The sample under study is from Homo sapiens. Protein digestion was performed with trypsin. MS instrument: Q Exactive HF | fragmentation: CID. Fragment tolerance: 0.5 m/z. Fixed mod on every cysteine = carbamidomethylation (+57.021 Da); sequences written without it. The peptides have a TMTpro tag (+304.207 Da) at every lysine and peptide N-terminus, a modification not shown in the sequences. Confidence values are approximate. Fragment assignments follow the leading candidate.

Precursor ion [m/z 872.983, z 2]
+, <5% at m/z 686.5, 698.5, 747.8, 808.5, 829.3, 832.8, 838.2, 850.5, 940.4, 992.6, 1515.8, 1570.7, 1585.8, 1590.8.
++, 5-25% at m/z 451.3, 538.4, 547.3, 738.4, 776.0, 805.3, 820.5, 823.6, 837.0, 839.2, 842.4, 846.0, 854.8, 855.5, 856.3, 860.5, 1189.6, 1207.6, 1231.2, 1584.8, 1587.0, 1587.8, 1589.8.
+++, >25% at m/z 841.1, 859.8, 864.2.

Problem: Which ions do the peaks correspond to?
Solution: y1 = 451.3, y2 = 538.4, b2 = 547.3, y4 = 738.4, b4 = 805.3, p-H2O++ = 864.2, y6 = 940.4, b8-H2O = 1189.6, b8 = 1207.6

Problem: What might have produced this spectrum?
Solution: NQEETTSISK 99%

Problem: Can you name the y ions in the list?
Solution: y1, y2, y4 and y6.